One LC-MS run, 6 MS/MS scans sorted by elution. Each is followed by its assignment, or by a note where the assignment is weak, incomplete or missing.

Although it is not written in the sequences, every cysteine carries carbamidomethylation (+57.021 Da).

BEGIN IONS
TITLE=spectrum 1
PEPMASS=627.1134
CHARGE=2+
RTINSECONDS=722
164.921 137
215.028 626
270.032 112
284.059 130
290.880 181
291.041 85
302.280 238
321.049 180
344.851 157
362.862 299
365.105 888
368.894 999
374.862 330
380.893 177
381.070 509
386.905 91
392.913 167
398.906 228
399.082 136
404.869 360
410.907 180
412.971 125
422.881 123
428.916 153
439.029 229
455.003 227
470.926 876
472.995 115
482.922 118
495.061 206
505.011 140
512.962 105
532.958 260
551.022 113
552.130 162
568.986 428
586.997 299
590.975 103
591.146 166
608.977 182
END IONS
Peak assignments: no ion series assigned
Top hit: no reliable match

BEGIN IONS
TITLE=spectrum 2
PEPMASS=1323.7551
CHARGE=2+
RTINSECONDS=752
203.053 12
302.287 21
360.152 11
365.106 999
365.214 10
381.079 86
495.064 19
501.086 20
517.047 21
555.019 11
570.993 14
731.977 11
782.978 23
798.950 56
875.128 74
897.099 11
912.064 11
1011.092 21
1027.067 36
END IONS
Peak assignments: no ion series assigned
Top hit: no peptide assigned

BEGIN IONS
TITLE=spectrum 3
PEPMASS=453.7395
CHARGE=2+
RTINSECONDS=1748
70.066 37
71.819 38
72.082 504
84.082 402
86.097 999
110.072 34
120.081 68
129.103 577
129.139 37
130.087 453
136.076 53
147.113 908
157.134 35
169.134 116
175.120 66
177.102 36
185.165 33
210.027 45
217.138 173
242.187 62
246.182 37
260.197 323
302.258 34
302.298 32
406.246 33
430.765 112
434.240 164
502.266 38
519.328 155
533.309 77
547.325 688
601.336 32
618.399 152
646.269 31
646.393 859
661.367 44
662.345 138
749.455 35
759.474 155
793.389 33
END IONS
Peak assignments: immonium L/I at 86.097, immonium V at 72.082, a2 at 217.138, y6 at 662.345, y5 at 533.309, y1 at 175.120, y7 at 793.389
Top hit: IMETVASR 0.60

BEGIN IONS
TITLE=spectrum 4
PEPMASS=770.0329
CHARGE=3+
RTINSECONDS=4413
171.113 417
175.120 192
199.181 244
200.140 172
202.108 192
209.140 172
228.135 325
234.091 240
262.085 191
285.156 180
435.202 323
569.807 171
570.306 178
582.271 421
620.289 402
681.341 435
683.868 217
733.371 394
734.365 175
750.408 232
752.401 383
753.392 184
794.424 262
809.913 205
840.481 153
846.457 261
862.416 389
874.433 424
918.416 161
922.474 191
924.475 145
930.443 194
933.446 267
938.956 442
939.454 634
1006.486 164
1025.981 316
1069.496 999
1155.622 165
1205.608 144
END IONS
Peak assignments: y18++ at 1069.496, y6 at 681.341, y15++ at 874.433, y5 at 582.271, b2 at 171.113, y13++ at 752.401, y4 at 435.202, y17++ at 1025.981, y7 at 794.424, y14++ at 809.913, y8 at 922.474, y2-H2O at 200.140, y10 at 1205.608
Top hit: AVSCE(+14.02)EDARAPWQIVFGCAK 0.85; AVSCEEDAR(+14.02)APWQIVFGCAK 0.05
The doubt is over which residue is modified.
Organism: Ectocarpus siliculosus
Order taken from the database: A1-V2, C4-E5, A8-A10, P11-W12, G17-K20

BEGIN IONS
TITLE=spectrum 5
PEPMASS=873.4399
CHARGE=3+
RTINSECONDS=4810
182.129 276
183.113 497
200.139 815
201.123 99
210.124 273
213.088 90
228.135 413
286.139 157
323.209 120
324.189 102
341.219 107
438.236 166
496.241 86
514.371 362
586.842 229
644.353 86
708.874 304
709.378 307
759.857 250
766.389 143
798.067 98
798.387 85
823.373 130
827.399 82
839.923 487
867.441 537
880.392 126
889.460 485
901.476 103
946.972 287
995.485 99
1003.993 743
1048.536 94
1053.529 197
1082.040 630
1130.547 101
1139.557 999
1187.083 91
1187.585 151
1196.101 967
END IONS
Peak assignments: no ion series assigned
Top hit: no reliable match

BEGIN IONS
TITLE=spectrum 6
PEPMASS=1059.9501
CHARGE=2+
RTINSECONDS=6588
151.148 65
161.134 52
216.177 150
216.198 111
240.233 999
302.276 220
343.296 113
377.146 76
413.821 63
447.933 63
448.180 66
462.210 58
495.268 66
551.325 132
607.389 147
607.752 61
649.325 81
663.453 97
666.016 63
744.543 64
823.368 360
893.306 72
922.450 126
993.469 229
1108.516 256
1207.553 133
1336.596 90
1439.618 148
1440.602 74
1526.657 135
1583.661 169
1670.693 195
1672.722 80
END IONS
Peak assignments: no ion series assigned
Top hit: unknown

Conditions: The sample was obtained from Ectocarpus siliculosus. Sample conditions: strain: Ec32; material: histones from isolated nuclei; extract: acid-extracted histones, SDS-PAGE gel band, protease digest. Proteolytic enzyme: trypsin. How were the spectra acquired? On Q Exactive HF-X, using HCD.